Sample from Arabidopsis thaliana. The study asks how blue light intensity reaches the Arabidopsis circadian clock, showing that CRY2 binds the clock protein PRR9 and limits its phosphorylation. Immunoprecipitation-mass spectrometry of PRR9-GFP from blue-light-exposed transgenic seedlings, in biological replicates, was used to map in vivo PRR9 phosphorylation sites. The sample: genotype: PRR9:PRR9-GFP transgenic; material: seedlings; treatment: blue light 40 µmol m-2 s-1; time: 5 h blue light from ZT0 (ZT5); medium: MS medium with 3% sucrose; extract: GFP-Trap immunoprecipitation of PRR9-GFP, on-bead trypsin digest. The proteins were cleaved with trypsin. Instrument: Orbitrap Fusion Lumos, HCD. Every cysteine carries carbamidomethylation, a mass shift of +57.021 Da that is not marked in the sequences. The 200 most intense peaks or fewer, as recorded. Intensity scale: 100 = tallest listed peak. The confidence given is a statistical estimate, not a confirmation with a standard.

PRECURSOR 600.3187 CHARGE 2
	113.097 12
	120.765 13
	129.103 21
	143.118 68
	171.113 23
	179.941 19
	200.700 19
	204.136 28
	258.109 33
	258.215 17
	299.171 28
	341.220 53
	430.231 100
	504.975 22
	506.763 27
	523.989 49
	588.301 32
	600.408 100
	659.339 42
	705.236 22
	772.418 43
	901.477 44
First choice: AVQELASAPEGK
How sure: confident, 99%
PTMs: none; Calculated mass: 1198.6194 Da; Mass error: +2.9 ppm; Observed mass: 1198.623 Da; Specificity: one end was not made by the enzyme; Residues whose order the peaks leave open: A1-V2, S7-A8, P9-E10, G11-K12
Assigned peaks: 129.103 y1-H2O, 143.118 a2, 171.113 b2, 204.136 y2, 258.109 int. QE, 299.171 b3, 430.231 y4, 506.763 y10-NH3(2+), 588.301 y6, 659.339 y7, 772.418 y8, 901.477 y9